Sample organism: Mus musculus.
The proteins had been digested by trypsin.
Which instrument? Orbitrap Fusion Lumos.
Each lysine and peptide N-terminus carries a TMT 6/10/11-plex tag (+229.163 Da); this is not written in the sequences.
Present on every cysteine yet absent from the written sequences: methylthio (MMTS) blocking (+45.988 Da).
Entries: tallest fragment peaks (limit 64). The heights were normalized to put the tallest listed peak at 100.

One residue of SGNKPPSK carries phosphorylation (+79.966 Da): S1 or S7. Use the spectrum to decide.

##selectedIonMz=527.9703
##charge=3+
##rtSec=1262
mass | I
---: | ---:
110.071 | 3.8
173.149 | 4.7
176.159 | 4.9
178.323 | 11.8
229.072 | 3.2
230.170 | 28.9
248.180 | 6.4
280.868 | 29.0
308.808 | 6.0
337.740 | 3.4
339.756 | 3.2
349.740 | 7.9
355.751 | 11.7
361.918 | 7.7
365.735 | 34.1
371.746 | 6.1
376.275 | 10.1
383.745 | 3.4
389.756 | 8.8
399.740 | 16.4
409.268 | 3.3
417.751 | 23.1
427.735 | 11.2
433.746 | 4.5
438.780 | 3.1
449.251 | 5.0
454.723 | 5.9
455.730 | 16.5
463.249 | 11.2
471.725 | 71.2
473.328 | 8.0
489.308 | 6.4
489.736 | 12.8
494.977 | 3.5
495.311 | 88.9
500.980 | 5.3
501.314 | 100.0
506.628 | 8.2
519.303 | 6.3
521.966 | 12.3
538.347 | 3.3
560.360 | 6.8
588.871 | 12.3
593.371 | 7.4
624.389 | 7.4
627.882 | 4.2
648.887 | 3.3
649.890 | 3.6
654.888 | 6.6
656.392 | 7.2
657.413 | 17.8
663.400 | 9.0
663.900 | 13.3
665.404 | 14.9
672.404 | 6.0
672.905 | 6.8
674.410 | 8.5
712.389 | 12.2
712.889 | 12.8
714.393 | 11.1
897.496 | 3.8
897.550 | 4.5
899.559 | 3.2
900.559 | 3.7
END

Answer: S1 (S[+79.9663]GNKPPSK). S1 accounts for b4^2 at 463.249, y7^2 at 593.371 and y4 at 657.413, which S7 cannot do.

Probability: 98%
Explained peaks: tag ion 230.17, y1 376.28, b4^2 463.25, precursor-98^3 495.31, precursor-18^3 521.97, y3 560.36, y7^2 593.37, y4 657.41